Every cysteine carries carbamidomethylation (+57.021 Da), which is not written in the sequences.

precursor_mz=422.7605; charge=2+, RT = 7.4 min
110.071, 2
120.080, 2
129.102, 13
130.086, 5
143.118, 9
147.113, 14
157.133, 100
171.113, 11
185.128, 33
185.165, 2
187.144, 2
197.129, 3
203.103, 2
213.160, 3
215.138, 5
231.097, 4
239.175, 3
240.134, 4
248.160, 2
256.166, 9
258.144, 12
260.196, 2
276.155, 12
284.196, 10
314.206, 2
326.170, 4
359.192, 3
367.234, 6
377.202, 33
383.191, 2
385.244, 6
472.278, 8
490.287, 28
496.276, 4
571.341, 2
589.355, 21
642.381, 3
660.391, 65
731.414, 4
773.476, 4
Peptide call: ALAVLTEK
Match confidence: near certain
Modifications: none
Chemical formula: C38H69N9O12
Error: -0.1 ppm
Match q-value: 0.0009
Assigned peaks:
a2+	157.133
y6+	660.391
y3+	377.202
b2+	185.128
y4+	490.287
y5+	589.355
y1+	147.113
y1-H2O+	129.102
y2+	276.155
y2-H2O+	258.144
internal AV	171.113
internal LAV	284.196
internal AV-CO	143.118
b3+	256.166
y4-H2O+	472.278
internal AVLT	385.244
internal LT	215.138
y1-NH3+	130.086
y7+	773.476
internal TE	231.097
internal LT-H2O	197.129
y6-H2O+	642.381
internal VL	213.160
y3-H2O+	359.192
internal TE-CO	203.103
internal LT-CO	187.144
y5-H2O+	571.341
internal VL-CO	185.165
internal VLT	314.206

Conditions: The sample: material: cells. Proteolysis: trypsin. Recorded on Orbitrap Fusion Lumos.